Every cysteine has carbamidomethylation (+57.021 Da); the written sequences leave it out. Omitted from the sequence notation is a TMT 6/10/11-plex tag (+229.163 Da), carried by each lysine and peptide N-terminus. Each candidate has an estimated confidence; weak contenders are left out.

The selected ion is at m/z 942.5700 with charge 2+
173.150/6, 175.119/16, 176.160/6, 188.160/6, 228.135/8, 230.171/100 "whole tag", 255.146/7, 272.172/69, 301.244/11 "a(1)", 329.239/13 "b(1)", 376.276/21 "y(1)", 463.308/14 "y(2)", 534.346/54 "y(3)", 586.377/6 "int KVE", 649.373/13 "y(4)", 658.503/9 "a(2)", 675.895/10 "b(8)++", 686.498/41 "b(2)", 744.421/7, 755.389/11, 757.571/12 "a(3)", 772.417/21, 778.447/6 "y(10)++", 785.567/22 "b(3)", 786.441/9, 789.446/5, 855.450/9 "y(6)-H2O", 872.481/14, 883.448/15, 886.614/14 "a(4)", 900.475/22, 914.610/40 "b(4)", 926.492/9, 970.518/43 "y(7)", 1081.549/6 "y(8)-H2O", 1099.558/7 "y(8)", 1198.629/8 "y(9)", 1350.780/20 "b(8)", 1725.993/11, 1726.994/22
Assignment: VKVEPSHDASK
Reliability: 0.90
Runners-up: nothing close
Modifications: only the fixed ones
Formula: C75[13C]12H145N18[15N]3O24
Calculated mass: 1883.1085 Da
Precursor error: +9.0 ppm
Matched intensity: 64%
Bonds covered: 8 of 10
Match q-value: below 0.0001
Organism: Mus musculus
Residues whose order the peaks leave open: P5-H7

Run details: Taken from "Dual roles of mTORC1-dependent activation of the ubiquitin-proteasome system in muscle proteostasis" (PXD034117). The sample was sourced from Mus musculus. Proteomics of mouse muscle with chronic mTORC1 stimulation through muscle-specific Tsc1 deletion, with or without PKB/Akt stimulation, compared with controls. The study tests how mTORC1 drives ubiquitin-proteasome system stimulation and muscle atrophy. Sample conditions: material: skeletal muscle. Digestion: trypsin. The experiment used Q Exactive HF as its mass spectrometer.